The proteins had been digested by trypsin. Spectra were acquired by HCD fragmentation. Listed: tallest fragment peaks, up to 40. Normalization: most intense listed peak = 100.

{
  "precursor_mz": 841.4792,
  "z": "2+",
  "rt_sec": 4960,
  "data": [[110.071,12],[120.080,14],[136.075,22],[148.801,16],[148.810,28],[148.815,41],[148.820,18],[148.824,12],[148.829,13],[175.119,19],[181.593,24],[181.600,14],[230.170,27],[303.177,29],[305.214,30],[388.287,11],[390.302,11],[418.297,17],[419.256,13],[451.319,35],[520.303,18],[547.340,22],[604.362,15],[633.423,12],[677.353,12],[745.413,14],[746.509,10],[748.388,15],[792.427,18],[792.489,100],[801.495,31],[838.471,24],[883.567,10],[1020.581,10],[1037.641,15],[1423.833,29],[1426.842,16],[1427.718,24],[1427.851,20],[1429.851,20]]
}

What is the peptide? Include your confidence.
(+304.21)-LEGPHLS(+79.97)LK(+304.21)
ID confidence: 99%

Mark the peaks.
imm H 110.071
cleaved tag 305.214
a1 390.302
b1 418.297
y1 451.319
b2 547.340
b3 604.362
y3-H3PO4 633.423
y4-H3PO4 746.509
prec-H3PO4²⁺ 792.489
b5 838.471
y5-H3PO4 883.567
b7-H3PO4 1020.581
y7-H3PO4 1037.641

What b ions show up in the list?
b1, b2, b3 and b5.